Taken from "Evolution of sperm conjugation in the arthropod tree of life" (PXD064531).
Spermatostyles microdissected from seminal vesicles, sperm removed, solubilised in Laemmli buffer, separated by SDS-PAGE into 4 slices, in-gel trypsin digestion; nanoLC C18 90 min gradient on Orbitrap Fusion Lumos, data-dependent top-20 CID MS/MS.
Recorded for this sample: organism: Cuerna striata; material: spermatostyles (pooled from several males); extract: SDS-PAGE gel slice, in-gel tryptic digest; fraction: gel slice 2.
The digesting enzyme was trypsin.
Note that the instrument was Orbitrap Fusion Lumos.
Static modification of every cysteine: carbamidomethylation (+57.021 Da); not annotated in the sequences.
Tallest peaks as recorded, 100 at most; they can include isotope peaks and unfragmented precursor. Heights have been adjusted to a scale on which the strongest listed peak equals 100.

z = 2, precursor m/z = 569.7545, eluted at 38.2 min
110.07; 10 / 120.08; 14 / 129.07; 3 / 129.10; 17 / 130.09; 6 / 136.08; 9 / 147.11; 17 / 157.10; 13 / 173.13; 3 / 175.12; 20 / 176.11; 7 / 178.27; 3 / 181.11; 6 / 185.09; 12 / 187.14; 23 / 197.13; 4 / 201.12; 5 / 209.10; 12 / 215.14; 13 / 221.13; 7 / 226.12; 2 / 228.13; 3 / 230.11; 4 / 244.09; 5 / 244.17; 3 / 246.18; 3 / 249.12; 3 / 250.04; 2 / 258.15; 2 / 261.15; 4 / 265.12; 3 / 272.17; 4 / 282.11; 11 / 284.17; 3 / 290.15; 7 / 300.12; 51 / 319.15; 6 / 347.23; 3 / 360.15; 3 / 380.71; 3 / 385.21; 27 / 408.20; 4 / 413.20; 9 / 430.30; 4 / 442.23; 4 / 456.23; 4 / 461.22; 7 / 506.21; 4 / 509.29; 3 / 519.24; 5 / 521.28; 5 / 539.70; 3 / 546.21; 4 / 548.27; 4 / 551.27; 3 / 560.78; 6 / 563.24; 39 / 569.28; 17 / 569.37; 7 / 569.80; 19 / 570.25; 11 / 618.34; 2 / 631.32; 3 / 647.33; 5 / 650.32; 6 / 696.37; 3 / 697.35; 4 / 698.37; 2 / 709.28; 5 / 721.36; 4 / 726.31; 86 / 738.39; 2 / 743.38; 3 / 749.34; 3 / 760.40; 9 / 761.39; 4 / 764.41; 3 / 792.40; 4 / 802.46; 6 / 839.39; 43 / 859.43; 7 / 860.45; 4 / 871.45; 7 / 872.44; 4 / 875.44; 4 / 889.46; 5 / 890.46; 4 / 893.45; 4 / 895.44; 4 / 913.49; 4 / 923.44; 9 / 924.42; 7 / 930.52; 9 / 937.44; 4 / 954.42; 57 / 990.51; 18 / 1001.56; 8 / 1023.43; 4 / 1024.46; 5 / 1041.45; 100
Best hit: PSDIYGSEDR
Confidence: 0.99
Mods: none; Monoisotopic mass: 1137.4938 Da; Mass error: +0.5 ppm; Matched intensity: 50%; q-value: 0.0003; Protein match: NADH dehydrogenase [ubiquinone] 1 alpha subcomplex subunit 9, mitochondrial (g.19242, A0A1B6FU20); Position in protein: 228-237; Residues the ladder does not order: G6-E8
Fragment assignments: immonium Y 136.08, a2 157.10, y1 175.12, b2 185.09, b3-H2O 282.11, y2 290.15, b3 300.12, a4 385.21, b4 413.20, y5 563.24, y6-NH3 709.28, y6 726.31, y7 839.39, y8 954.42, y9-H2O 1023.43, y9 1041.45